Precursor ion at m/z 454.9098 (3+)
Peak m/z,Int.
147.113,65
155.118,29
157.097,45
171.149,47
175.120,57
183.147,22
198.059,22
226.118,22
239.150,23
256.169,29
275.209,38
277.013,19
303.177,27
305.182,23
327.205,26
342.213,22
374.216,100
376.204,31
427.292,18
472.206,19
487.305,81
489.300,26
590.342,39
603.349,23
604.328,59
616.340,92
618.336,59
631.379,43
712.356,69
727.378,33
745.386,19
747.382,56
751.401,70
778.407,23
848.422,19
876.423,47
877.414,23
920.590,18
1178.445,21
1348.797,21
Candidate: VRAQYEEIAQR
Match confidence: confident
Modifications: none
Chemical formula: C58H95N19O19
Matched intensity: 41%
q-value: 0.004
Peptide ends: one end was not made by the enzyme
Order not fixed by the main ion series: V1-Y5
Peak assignments:
  175.120 y1
  239.150 b2-NH3
  303.177 y2
  374.216 y3
  487.305 y4
  590.342 a5
  616.340 y5
  618.336 b5
  727.378 y6-H2O
  745.386 y6
  747.382 b6
  876.423 b7

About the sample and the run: Source species: Mus musculus. Peptides were generated by digestion with trypsin. Fragmentation was carried out by HCD, with Orbitrap Exploris 480 as the instrument.